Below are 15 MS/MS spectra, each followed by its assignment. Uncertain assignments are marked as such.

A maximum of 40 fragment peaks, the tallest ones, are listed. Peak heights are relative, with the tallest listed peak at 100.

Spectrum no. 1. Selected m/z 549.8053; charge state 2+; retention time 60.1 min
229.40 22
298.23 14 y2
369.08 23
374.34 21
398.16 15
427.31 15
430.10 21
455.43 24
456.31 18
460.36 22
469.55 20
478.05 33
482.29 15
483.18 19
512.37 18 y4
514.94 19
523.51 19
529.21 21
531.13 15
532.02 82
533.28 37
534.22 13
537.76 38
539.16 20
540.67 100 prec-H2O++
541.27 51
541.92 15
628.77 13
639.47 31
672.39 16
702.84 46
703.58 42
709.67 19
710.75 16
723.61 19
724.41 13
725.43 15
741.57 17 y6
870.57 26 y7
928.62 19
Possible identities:
* LDETQTLLR[+10.0083], probability 0.95

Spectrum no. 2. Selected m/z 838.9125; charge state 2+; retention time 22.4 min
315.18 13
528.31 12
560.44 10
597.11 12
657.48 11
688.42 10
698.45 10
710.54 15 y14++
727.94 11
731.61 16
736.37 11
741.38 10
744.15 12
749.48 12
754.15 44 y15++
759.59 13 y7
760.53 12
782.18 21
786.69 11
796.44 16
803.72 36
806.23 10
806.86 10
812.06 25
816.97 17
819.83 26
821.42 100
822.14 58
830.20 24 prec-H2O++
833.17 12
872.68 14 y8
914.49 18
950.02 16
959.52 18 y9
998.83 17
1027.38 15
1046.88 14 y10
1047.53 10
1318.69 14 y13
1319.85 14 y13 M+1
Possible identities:
* GLSTTGNSSLNSTSNTK[+8.0142], probability 0.90

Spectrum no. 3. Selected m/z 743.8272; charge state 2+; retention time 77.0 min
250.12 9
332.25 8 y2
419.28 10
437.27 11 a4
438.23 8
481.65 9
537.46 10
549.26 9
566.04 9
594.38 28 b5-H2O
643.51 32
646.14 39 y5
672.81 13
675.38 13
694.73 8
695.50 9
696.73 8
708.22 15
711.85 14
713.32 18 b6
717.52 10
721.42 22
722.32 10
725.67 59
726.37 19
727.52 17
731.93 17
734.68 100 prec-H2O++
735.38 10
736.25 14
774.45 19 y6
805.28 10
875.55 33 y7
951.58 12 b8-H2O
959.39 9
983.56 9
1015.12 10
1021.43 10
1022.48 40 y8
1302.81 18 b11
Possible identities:
* EGDYFTQQGEFR[+10.0083], probability 0.99

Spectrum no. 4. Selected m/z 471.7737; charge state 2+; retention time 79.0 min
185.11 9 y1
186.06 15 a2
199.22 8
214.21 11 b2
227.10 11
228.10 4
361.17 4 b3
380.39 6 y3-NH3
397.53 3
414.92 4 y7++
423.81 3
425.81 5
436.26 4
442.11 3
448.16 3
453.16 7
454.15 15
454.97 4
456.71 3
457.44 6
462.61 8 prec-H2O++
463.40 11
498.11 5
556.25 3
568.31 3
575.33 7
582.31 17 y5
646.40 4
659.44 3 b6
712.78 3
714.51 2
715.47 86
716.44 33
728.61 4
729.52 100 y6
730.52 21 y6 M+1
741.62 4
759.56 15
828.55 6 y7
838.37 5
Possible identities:
* NVFNALVR[+10.0083], probability 0.99

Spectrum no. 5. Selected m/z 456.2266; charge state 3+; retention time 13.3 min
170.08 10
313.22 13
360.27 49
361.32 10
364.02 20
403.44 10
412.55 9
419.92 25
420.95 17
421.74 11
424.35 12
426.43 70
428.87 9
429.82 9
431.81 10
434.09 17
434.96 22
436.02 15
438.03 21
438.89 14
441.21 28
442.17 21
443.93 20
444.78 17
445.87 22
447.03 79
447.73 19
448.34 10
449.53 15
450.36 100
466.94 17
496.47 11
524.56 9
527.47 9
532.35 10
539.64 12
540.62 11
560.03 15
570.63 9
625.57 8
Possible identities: unidentified

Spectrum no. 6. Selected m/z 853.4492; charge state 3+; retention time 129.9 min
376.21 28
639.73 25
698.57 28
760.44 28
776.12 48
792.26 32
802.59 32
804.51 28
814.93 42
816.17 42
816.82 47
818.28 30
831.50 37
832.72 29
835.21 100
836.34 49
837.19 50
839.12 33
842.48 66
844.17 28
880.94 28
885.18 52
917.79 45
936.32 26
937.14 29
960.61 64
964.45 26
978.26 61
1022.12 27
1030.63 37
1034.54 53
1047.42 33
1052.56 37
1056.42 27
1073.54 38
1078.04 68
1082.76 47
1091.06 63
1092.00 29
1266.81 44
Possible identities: unassigned

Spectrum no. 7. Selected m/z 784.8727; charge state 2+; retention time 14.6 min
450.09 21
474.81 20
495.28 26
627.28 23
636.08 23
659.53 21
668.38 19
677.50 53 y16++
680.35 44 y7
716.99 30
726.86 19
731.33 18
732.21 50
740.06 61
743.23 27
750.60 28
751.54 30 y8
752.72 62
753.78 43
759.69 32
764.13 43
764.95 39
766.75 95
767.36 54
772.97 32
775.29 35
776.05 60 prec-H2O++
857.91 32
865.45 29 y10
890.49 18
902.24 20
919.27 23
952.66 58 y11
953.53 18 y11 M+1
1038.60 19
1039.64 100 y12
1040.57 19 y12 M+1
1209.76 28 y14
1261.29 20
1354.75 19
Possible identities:
* SQGSGLSSGGAGEGQGPK[+8.0142], probability 0.90

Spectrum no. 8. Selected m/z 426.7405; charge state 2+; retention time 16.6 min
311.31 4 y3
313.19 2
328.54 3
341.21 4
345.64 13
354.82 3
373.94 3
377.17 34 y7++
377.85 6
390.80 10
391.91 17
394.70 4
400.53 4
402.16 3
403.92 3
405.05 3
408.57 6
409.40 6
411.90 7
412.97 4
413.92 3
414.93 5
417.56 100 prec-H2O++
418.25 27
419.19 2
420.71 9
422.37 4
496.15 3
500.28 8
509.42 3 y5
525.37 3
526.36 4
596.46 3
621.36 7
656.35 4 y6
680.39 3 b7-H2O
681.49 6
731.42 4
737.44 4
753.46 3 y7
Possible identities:
* VPM[+15.9949]TPGVK[+8.0142], probability 0.99

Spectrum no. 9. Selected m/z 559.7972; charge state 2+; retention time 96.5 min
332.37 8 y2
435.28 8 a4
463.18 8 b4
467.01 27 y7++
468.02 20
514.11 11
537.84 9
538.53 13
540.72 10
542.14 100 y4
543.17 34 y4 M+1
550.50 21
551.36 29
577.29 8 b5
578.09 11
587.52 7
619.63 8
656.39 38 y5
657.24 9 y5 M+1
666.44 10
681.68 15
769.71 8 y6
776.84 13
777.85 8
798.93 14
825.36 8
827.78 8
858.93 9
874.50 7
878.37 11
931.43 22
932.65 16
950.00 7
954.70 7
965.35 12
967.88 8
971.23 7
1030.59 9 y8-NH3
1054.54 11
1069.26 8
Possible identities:
* ADYLNPLFR[+10.0083], probability 0.99

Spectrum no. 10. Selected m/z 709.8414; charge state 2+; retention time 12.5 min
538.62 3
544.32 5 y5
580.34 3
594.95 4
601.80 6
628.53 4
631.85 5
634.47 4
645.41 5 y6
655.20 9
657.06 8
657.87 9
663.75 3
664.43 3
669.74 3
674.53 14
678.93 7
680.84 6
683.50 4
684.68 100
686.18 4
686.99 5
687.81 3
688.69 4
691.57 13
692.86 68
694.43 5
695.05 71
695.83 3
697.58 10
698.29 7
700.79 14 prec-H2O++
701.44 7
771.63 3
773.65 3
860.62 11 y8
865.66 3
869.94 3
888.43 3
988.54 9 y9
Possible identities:
* SELTQSQTQGSSR[+10.0083], probability 0.70

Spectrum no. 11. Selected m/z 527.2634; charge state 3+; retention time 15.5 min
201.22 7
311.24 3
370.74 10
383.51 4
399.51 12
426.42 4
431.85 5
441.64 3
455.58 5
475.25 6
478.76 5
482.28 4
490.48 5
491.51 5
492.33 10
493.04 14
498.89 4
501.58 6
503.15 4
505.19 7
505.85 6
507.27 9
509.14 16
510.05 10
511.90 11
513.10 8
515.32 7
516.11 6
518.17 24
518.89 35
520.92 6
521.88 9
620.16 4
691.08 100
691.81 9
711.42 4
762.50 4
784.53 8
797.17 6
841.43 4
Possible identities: not identified

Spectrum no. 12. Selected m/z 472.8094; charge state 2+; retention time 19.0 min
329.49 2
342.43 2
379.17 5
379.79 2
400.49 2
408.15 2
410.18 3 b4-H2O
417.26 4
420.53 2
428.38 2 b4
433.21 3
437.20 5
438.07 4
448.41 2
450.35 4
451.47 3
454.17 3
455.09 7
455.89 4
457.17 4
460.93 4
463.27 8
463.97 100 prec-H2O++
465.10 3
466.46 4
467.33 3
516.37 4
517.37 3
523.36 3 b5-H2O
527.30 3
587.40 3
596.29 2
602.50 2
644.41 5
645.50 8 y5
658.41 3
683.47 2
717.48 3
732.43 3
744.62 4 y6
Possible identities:
* EAVQLLK[+8.0142]K[+8.0142], probability 0.40

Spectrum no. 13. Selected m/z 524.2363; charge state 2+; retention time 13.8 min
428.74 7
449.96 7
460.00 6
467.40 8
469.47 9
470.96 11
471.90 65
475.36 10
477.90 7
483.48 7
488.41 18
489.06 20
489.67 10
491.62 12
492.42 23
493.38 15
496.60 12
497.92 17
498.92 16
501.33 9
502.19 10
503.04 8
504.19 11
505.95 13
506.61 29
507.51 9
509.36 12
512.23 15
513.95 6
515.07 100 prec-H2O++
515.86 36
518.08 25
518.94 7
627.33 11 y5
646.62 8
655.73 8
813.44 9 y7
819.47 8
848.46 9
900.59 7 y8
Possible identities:
* M[+15.9949]SGEEAEIR[+10.0083], probability 0.45

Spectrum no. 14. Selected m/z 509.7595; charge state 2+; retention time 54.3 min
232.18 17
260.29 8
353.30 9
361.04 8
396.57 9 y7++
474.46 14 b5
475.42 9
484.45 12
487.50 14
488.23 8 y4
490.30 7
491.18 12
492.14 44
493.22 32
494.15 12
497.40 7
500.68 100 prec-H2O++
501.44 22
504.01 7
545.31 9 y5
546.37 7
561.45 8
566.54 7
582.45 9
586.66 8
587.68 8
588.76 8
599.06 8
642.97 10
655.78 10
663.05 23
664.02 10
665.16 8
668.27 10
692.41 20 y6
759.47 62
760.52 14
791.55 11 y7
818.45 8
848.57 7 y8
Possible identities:
* GIGVFGDM[+15.9949]AK[+8.0142], probability 0.99

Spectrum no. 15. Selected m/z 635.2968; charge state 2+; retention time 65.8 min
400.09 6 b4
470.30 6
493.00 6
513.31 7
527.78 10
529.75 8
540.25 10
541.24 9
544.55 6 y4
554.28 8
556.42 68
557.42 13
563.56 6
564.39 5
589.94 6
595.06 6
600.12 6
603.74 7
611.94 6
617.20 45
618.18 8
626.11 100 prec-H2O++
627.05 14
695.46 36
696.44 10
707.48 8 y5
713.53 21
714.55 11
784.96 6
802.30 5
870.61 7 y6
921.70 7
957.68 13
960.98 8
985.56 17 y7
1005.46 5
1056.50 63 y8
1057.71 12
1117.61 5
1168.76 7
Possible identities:
* NVADYYPEYK[+8.0142], probability 0.98

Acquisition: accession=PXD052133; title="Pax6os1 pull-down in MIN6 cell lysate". Organism: Mus musculus. Sample conditions: strain: MIN6; material: cell lysate; treatment: RNA pull-down; bait: Pax6os1 (heavy) mixed with Slc16a1 3' UTR control (light). Peptides were generated by digestion with trypsin. These are CID spectra acquired on Orbitrap Fusion. Fragment tolerance: 0.5 m/z.